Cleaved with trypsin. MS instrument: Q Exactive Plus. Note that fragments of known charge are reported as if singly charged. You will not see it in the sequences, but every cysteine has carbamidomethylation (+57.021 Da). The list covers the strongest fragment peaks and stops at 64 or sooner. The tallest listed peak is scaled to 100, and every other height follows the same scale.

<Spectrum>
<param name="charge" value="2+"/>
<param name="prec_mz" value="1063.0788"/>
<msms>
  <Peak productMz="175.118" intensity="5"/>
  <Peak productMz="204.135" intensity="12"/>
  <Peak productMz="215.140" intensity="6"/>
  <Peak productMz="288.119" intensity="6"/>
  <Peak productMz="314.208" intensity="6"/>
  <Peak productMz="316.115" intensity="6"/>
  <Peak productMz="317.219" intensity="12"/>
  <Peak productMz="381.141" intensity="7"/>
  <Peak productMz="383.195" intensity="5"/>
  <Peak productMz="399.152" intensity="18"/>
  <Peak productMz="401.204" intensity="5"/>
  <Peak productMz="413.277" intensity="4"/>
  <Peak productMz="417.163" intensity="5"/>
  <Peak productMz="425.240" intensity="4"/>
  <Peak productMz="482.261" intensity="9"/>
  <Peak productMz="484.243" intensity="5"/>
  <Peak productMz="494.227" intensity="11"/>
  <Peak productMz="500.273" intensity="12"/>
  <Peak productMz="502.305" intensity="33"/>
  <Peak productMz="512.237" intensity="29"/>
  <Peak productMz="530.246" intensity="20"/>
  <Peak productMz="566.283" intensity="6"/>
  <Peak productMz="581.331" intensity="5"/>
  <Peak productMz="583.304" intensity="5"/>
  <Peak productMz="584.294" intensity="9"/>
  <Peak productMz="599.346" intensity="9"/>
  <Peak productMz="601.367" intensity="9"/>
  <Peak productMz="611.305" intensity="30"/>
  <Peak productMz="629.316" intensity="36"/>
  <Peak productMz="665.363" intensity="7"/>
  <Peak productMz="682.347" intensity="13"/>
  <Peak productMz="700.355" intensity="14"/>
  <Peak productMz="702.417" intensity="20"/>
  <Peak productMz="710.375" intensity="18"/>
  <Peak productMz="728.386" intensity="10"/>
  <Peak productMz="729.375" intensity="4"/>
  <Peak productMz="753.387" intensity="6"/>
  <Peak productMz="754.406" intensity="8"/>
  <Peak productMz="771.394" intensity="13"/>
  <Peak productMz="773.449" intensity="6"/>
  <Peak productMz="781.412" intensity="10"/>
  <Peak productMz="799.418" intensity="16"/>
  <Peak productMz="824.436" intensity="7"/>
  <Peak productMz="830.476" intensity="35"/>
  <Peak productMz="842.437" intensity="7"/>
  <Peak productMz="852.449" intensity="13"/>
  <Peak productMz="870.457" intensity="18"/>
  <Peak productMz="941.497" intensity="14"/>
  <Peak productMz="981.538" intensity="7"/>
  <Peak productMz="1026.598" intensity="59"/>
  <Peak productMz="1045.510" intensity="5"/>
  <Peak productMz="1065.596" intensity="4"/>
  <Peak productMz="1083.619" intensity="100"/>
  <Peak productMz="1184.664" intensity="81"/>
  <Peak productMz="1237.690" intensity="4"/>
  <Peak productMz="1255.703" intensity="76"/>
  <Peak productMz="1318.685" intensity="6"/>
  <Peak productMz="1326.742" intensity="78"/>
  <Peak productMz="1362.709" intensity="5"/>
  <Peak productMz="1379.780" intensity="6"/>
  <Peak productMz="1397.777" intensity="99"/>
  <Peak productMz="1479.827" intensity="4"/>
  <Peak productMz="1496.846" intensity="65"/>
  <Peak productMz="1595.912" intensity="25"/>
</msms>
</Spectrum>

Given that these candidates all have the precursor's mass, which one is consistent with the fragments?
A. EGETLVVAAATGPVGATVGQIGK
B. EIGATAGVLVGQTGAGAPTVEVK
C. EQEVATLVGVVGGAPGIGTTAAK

EGETLVVAAATGPVGATVGQIGK, choice A.

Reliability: firm
Peak assignments:
204.135 y2+
215.140 internal TL
288.119 a3+
314.208 internal TLV
316.115 b3+
317.219 y3+
399.152 b4-H2O+
401.204 internal GETL
413.277 internal TLVV
417.163 b4+
502.305 y5+
512.237 b5-H2O+
530.246 b5+
601.367 y6+
611.305 b6-H2O+
629.316 b6+
702.417 y7+
710.375 b7-H2O+
728.386 b7+
773.449 y8+
781.412 b8-H2O+
799.418 b8+
830.476 y9+
852.449 b9-H2O+
870.457 b9+
941.497 b10+
1026.598 y11+
1083.619 y12+
1184.664 y13+
1237.690 y14-H2O+
1255.703 y14+
1326.742 y15+
1397.777 y16+
1479.827 y17-NH3+
1496.846 y17+
1595.912 y18+